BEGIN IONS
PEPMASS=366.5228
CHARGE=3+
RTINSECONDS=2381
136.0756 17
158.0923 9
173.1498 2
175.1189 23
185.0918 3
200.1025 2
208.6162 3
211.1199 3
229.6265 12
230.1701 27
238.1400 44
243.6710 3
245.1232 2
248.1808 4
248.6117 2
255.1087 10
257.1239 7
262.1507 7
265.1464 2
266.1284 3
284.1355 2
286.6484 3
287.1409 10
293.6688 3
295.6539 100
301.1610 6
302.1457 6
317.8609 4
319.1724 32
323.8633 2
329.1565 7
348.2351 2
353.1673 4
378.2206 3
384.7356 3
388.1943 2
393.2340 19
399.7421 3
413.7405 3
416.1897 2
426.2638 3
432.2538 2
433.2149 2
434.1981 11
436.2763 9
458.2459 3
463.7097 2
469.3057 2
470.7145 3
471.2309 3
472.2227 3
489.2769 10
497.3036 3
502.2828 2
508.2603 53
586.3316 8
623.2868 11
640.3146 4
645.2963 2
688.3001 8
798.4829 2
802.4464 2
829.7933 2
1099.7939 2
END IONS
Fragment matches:
| m/z | ion |
|---|---|
| 175.1189 | y1 |
| 262.1507 | y2 |
| 319.1724 | y3 |
| 238.1400 | y4²⁺ |
| 295.6539 | y5²⁺ |
| 353.1673 | y6²⁺ |
| 393.2340 | b1 |
| 508.2603 | b2 |
| 623.2868 | b3 |
| 158.0923 | y1-NH3 |
| 245.1232 | y2-NH3 |
| 301.1610 | y3-H2O |
| 302.1457 | y3-NH3 |
| 458.2459 | y4-NH3 |
| 229.6265 | y4-NH3²⁺ |
| 286.6484 | y5-H2O²⁺ |
| 287.1409 | y5-NH3²⁺ |
| 688.3001 | y6-NH3 |
| 329.1565 | int. DRG |
| 416.1897 | int. DRGS |
| 136.0756 | immonium Y |
| 230.1701 | tag ion |
Peptide: (+229.16)-YDDRGSR
Confidence: 0.99
Modifications: a TMT 6/10/11-plex tag on the N-terminus
Elemental formula: C42[13C]4H73N14[15N]O16
Monoisotopic mass: 1096.5464 Da
Mass error: +0.1 ppm
Bond coverage: 6 of 6
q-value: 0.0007
Protein: Eukaryotic translation initiation factor 4B (EIF4B, P23588)
Position in protein: 258-264
Order taken from the database: none

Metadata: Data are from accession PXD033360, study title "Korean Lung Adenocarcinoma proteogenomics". Species: Homo sapiens. Experimental condition: material: lung tissue; clinical group: never-smoker lung adenocarcinoma without EGFR or ALK alteration; extract: tryptic peptides, high-pH reversed-phase fraction, global proteome; fraction: 12. Protein cleavage by trypsin. Spectra from Q Exactive, fragmentation method HCD.